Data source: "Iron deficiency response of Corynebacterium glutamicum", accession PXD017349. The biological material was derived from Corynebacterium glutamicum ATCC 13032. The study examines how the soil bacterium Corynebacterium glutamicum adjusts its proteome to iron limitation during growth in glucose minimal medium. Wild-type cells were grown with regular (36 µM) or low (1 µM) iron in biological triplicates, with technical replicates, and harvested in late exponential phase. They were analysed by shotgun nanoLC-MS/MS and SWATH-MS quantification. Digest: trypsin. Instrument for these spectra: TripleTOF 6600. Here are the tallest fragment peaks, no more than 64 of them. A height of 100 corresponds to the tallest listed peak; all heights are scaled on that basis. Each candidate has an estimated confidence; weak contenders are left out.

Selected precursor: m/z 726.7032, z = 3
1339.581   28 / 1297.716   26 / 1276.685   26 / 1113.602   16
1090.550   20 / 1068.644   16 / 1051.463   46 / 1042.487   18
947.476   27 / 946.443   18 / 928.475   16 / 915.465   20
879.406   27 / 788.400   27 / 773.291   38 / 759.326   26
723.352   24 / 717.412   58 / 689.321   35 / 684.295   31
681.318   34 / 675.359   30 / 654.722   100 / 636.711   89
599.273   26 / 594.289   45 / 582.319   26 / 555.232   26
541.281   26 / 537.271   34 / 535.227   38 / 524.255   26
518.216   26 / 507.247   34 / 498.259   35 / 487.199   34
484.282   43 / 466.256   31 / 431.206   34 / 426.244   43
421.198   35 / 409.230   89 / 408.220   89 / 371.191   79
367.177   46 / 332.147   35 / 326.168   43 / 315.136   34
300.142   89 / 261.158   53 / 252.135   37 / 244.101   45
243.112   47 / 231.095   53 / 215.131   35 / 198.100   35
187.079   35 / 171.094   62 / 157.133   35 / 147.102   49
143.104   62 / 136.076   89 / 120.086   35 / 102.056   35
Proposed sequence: LGELAIGGTAAGTGINTSADFGGK
How sure: 0.60
Neutral mass: 2177.088 Da
Ion assignments:
imm E 102.056
y3 261.158
y4 408.220
b5 484.282
y6 594.289
y7 681.318